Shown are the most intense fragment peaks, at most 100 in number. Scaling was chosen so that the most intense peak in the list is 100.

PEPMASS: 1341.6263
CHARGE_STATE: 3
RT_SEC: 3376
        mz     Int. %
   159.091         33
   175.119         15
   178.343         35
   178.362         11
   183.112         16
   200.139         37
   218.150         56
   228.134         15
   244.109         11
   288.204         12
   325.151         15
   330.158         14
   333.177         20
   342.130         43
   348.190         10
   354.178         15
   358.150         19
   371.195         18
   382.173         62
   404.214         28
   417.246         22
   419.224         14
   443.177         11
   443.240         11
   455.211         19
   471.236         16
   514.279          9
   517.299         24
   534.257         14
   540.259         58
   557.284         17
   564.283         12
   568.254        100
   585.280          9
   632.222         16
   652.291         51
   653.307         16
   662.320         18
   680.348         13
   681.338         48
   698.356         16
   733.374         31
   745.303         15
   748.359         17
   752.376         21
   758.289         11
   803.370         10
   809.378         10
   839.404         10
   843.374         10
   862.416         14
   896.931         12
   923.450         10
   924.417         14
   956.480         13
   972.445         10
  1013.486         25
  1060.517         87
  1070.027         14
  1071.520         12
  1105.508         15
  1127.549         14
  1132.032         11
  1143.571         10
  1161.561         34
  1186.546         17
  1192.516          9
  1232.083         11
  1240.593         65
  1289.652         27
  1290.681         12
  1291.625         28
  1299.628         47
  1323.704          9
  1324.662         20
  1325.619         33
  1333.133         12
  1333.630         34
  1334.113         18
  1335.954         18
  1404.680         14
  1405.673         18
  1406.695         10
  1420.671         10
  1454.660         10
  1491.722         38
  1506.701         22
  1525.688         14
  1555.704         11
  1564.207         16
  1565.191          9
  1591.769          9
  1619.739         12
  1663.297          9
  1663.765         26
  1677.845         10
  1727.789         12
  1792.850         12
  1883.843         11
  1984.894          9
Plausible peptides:
- QVGGGWLAQDSDDLTPEDISFNSVSDKTPTESELADAK | 0.99
Elemental formula: C171H264N44O68
Intensity explained: 52%
Backbone bonds with an ion: 19 of 37
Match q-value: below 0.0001
Precursor neutral mass: 4021.857 Da
Residues the ladder does not order: Q1-V2, G3-W6, A8-T15, P16-E17, S20-N22, S23-V24, P29-T30, S32-E33, A37-K38
What each peak is: [(218.150, "y2+"), (333.177, "y3+"), (404.214, "y4+"), (517.299, "y5+"), (733.374, "y7+"), (862.416, "y8+"), (1060.517, "y10+"), (1161.561, "y11+"), (1289.652, "y12+"), (1404.680, "y13+"), (1491.722, "y14+"), (839.404, "y16++"), (1013.486, "y19++"), (1070.027, "y20++"), (1127.549, "y21++"), (1240.593, "y23++"), (228.134, "b2+"), (585.280, "b6+"), (698.356, "b7+"), (1232.083, "y23-NH3++"), (325.151, "b4-NH3+"), (382.173, "b5-NH3+"), (568.254, "b6-NH3+"), (680.348, "b7-H2O+"), (681.338, "b7-NH3+"), (752.376, "b8-NH3+"), (1525.688, "b15-H2O+"), (200.139, "a2+"), (557.284, "a6+"), (1335.954, "parent-NH3+++"), (244.109, "int GW"), (342.130, "int PED"), (348.190, "int ISF"), (358.150, "int GGGW"), (371.195, "int LADA"), (443.177, "int TPED"), (455.211, "int PEDI"), (159.091, "immonium W"), (1405.673, "y13+ isotope")]

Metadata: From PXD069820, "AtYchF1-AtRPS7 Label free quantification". organism=Arabidopsis thaliana. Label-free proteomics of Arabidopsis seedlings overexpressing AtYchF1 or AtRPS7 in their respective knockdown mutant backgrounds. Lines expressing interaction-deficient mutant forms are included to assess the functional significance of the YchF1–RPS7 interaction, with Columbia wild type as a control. Sample details: material: whole seedlings; time: 11 days old. The digesting enzyme was trypsin. Instrument: Orbitrap Fusion Lumos (fragmentation by HCD).